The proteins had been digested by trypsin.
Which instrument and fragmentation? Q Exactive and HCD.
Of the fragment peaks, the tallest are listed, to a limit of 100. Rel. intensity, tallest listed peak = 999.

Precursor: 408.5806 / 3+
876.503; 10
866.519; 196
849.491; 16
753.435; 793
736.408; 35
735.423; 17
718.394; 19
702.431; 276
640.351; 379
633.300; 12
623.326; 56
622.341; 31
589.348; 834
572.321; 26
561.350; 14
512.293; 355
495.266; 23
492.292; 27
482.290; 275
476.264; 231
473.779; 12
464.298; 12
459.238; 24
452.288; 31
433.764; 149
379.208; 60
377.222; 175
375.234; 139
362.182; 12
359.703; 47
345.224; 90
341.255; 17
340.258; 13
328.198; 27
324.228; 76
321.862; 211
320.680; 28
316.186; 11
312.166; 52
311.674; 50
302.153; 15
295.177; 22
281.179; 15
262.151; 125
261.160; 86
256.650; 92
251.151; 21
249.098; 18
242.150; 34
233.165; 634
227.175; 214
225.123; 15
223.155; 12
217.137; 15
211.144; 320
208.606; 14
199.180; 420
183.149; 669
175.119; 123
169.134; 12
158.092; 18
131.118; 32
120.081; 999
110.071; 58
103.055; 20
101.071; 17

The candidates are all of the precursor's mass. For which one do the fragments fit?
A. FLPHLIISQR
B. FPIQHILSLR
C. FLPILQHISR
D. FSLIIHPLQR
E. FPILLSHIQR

The answer is C. The matched b and y ions number 6 for A, 8 for B, 14 for C, 1 for D and 7 for E.

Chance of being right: 99%
Interpreted peaks: 101.071 = Q immonium | 110.071 = H immonium | 120.081 = F immonium | 158.092 = y1-NH3 | 175.119 = y1 | 183.149 = internal LP-CO | 199.180 = internal IL-CO | 211.144 = internal LP | 223.155 = internal HI-CO | 227.175 = internal IL | 233.165 = a2 | 242.150 = internal LQ | 251.151 = internal HI | 256.650 = y4 2+ | 261.160 = b2 | 262.151 = y2 | 311.674 = y5-H2O 2+ | 312.166 = y5-NH3 2+ | 320.680 = y5 2+ | 321.862 = y8 3+ | 324.228 = internal LPI | 375.234 = y3 | 377.222 = y6 2+ | 379.208 = internal LQH | 433.764 = y7 2+ | 452.288 = internal PILQ | 473.779 = y8-NH3 2+ | 482.290 = y8 2+ | 492.292 = internal ILQH | 495.266 = y4-NH3 | 512.293 = y4 | 589.348 = internal PILQH | 622.341 = y5-H2O | 623.326 = y5-NH3 | 640.351 = y5 | 702.431 = internal PILQHI | 735.423 = y6-H2O | 736.408 = y6-NH3 | 753.435 = y6 | 849.491 = b7 | 866.519 = y7